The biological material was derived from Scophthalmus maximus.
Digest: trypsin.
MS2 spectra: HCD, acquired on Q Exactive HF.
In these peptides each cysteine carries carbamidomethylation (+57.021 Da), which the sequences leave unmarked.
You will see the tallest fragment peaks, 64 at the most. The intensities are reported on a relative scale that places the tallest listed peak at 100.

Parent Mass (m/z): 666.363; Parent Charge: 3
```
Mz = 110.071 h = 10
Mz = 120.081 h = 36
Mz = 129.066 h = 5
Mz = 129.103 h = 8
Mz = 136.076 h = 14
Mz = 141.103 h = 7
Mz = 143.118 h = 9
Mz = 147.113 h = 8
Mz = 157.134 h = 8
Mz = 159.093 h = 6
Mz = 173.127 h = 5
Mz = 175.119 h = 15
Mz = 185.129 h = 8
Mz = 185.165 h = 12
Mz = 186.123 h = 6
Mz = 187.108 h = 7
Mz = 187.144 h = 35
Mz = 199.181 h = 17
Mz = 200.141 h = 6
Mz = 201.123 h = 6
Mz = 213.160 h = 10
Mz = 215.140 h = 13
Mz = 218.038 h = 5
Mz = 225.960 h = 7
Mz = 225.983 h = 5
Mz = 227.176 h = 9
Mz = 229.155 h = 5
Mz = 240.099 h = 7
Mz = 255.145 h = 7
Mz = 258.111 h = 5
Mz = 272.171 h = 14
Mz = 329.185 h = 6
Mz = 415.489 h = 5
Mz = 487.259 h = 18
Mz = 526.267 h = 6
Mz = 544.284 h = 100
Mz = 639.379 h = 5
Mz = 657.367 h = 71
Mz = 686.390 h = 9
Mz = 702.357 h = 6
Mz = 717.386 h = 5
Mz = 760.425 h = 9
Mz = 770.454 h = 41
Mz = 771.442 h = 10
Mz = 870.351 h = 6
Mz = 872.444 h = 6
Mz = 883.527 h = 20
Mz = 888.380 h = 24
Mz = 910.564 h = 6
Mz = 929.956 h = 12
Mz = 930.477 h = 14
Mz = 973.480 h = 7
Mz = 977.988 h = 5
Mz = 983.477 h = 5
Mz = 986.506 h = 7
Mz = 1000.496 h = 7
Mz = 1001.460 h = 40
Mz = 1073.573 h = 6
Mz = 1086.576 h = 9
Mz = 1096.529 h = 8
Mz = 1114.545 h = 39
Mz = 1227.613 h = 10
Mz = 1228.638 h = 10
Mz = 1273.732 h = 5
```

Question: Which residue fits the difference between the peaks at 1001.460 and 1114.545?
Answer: Gap: 113.085 | Match: leucine or isoleucine (L/I) | Residue mass: 113.084

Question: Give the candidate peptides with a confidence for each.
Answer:
1) IAGIEECDLLLLIGTNPR	almost certain

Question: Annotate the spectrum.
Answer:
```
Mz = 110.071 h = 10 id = none
Mz = 120.081 h = 36 id = none
Mz = 129.066 h = 5 id = internal AG
Mz = 129.103 h = 8 id = none
Mz = 136.076 h = 14 id = none
Mz = 141.103 h = 7 id = none
Mz = 143.118 h = 9 id = none
Mz = 147.113 h = 8 id = none
Mz = 157.134 h = 8 id = a2
Mz = 159.093 h = 6 id = none
Mz = 173.127 h = 5 id = none
Mz = 175.119 h = 15 id = y1
Mz = 185.129 h = 8 id = b2
Mz = 185.165 h = 12 id = none
Mz = 186.123 h = 6 id = none
Mz = 187.108 h = 7 id = none
Mz = 187.144 h = 35 id = none
Mz = 199.181 h = 17 id = internal LL-CO
Mz = 200.141 h = 6 id = none
Mz = 201.123 h = 6 id = none
Mz = 213.160 h = 10 id = none
Mz = 215.140 h = 13 id = none
Mz = 218.038 h = 5 id = none
Mz = 225.960 h = 7 id = none
Mz = 225.983 h = 5 id = none
Mz = 227.176 h = 9 id = internal LL
Mz = 229.155 h = 5 id = none
Mz = 240.099 h = 7 id = none
Mz = 255.145 h = 7 id = y2-NH3
Mz = 258.111 h = 5 id = none
Mz = 272.171 h = 14 id = y2
Mz = 329.185 h = 6 id = y6++
Mz = 415.489 h = 5 id = none
Mz = 487.259 h = 18 id = y4
Mz = 526.267 h = 6 id = y5-H2O
Mz = 544.284 h = 100 id = y5
Mz = 639.379 h = 5 id = none
Mz = 657.367 h = 71 id = y6
Mz = 686.390 h = 9 id = none
Mz = 702.357 h = 6 id = none
Mz = 717.386 h = 5 id = none
Mz = 760.425 h = 9 id = none
Mz = 770.454 h = 41 id = y7
Mz = 771.442 h = 10 id = none
Mz = 870.351 h = 6 id = none
Mz = 872.444 h = 6 id = none
Mz = 883.527 h = 20 id = y8
Mz = 888.380 h = 24 id = b8
Mz = 910.564 h = 6 id = none
Mz = 929.956 h = 12 id = none
Mz = 930.477 h = 14 id = none
Mz = 973.480 h = 7 id = none
Mz = 977.988 h = 5 id = none
Mz = 983.477 h = 5 id = none
Mz = 986.506 h = 7 id = none
Mz = 1000.496 h = 7 id = none
Mz = 1001.460 h = 40 id = b9
Mz = 1073.573 h = 6 id = none
Mz = 1086.576 h = 9 id = none
Mz = 1096.529 h = 8 id = b10-H2O
Mz = 1114.545 h = 39 id = b10
Mz = 1227.613 h = 10 id = none
Mz = 1228.638 h = 10 id = none
Mz = 1273.732 h = 5 id = none
```

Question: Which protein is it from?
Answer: NADH-ubiquinone oxidoreductase 75 kDa subunit, mitochondrial (ndufs1, A0A8D3AQ21), residues 446 to 463 (other genes whose proteins hold it: 2).

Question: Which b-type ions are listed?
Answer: b2, b8, b9 and b10.

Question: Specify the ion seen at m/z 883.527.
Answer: Peak m/z 883.527 -> y8: the last 8 residues (LLIGTNPR), charge 1+.